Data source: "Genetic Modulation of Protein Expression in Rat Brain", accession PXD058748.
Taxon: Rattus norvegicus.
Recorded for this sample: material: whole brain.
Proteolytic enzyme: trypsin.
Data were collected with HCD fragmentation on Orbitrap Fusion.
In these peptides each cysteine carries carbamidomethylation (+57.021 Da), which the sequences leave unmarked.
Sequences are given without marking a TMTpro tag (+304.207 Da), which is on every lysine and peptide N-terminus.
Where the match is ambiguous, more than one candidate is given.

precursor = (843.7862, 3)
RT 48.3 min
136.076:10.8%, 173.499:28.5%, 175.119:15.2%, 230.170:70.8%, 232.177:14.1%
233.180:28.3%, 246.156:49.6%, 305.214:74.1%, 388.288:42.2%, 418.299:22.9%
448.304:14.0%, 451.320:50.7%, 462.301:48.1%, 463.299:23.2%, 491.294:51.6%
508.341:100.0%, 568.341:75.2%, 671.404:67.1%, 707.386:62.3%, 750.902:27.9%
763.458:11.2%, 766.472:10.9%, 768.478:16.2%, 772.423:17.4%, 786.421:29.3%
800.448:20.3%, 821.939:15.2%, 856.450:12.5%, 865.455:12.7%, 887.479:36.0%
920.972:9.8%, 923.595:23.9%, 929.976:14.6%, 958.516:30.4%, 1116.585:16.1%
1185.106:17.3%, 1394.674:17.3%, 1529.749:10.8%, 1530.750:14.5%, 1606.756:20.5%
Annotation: y_1 +K 451.320; y_2 +G 508.341; y_3 +Y 671.404; y_4 +E 800.448; y_5 +S 887.479; y_6 +A 958.516; y_8 +SA 1116.585; y_10 +YD 1394.674; y_12 +PD 1606.756; b_1 +W 491.294; b_2 +K 923.595; b_2 2+ 462.301; b_4 2+ +PD 568.341; b_6 2+ +YD 707.386; b_7 2+ +S 750.902; b_8 2+ +A 786.421; b_9 2+ +A 821.939; b_10 2+ +S 865.455; b_11 2+ +E 929.976; b_10-H2O 2+ 856.450; b_11-H2O 2+ 920.972; a_1 463.299; Y immonium 136.076; whole tag 305.214
Putative peptide: WKPDYDSAASEYGK
Confidence in the match: 0.99
Monoisotopic mass: 2528.3369 Da | Error: -0.0 ppm | Intensity explained: 69% | Bonds covered: 11 of 13 | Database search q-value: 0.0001 | Neutral mass: 2528.337 Da | Residues the ladder does not order: P3-D4, Y5-D6